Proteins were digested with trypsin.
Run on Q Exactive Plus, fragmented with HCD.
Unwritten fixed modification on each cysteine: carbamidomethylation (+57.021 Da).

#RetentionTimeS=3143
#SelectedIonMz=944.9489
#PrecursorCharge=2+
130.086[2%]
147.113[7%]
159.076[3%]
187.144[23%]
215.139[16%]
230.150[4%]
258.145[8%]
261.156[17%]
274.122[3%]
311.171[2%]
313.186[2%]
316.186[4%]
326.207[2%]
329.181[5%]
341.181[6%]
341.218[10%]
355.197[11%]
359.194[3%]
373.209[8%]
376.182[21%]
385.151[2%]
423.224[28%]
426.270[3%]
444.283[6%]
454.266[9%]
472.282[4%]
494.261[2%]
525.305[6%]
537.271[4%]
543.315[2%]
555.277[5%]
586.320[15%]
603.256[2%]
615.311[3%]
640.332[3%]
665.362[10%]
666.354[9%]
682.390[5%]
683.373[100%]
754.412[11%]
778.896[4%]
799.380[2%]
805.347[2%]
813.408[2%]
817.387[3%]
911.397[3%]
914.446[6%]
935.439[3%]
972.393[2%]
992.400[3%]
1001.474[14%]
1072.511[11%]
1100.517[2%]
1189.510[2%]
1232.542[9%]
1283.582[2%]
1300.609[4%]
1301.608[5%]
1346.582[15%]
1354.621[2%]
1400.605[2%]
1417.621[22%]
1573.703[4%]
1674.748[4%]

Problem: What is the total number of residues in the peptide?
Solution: A total of 18 residues.

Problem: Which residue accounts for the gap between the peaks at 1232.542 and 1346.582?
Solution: A gap of 114.040 fits asparagine (N), residue mass 114.043.

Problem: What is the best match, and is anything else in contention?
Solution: TITGVANCASCAPPLN[+0.9840]NK - high

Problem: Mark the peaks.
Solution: 130.086 y1-NH3 | 147.113 y1 | 159.076 int. TG | 187.144 a2 | 215.139 b2 | 258.145 int. TGV | 261.156 y2 | 316.186 b3 | 329.181 int. TGVA | 355.197 b4-H2O | 373.209 b4 | 376.182 y3 | 423.224 int. PPLN[+0.9840] | 444.283 a5 | 454.266 b5-H2O | 472.282 b5 | 525.305 b6-H2O | 537.271 int. PPLN[+0.9840]N | 543.315 b6 | 586.320 y5 | 640.332 b7-NH3 | 683.373 y6 | 754.412 y7 | 799.380 b8-H2O | 817.387 b8 | 914.446 y8 | 1001.474 y9 | 1072.511 y10 | 1189.510 b12-NH3 | 1232.542 y11 | 1346.582 y12 | 1417.621 y13 | 1573.703 y15 | 1674.748 y16